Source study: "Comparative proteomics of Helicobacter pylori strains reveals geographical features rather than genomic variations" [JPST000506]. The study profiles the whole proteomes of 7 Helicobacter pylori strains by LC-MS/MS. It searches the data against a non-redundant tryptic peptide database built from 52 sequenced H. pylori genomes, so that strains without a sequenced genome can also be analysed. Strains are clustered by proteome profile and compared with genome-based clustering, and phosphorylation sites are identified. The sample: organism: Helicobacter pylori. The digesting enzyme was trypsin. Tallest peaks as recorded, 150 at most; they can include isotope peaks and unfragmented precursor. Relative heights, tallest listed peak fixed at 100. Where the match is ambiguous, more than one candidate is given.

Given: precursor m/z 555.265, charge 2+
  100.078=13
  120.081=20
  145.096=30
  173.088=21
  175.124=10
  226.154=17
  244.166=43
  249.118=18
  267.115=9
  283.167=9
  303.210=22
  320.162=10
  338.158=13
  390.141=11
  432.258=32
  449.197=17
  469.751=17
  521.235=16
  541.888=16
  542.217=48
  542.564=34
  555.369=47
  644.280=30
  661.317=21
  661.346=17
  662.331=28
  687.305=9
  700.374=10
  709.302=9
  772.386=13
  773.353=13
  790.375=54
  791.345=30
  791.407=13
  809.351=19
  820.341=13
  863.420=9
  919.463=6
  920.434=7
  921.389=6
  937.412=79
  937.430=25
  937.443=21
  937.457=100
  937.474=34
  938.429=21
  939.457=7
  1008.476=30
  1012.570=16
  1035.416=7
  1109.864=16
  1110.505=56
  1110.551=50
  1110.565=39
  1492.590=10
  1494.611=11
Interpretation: TAFENDERK (0.99)
Mods: none
Monoisotopic mass: 1108.5149 Da
Backbone bonds with an ion: 6 of 8
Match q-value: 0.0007
Source protein: Probable short-chain type dehydrogenase/reductase VdlC (vdlC, Q9ZKW1)
Position in protein: 182-190
Protein's organism: Helicobacter pylori
Peak assignments:
* 120.081 = F immonium
* 145.096 = a(2)
* 303.210 = y(2)
* 320.162 = b(3)
* 432.258 = y(3)
* 449.197 = b(4)
* 661.317 = y(5)
* 773.353 = y(6)-NH3
* 790.375 = y(6)
* 937.443 = y(7)
* 1008.476 = y(8)